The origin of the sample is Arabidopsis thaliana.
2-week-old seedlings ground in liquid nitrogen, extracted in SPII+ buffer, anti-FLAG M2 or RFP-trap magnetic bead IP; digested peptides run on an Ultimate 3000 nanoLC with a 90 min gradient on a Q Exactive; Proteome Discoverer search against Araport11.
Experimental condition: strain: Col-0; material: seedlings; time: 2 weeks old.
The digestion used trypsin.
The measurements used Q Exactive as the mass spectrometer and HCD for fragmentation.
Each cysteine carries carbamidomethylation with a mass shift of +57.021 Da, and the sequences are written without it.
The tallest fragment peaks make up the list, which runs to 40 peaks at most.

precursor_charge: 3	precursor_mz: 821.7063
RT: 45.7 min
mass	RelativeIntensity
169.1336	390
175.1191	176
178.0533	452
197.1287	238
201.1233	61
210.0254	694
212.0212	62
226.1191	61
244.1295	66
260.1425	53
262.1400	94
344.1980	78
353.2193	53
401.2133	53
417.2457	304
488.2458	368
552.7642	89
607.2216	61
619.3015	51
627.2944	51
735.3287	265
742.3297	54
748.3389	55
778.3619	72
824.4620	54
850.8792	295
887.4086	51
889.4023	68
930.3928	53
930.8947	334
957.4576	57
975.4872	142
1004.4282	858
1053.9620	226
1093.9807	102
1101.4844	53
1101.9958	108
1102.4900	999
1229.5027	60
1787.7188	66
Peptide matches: {"MKPVFCGNFEYDARESDLER": "almost certain"}
Formula: C106H159N29O35S2 | Calculated monoisotopic mass: 2462.0995 Da | Matched intensity: 66% | Bonds covered: 10 of 19 | Neutral mass: 2462.097 Da | Order not shown by the fragments: M1-K2, G7-E10, Y11-D12, A13-E15, S16-D17, L18-E19
Labelled peaks: int PV-CO 169.1336; y1 175.1191; int PV 197.1287; b2 260.1425; int PVF 344.1980; y3 417.2457; y8++ 488.2458; y5 619.3015; y10++ 627.2944; y18+++ 735.3287; y14++ 850.8792; y15++ 930.8947; y8 975.4872; y16++ 1004.4282; y17++ 1053.9620; y18-NH3++ 1093.9807; y18++ 1102.4900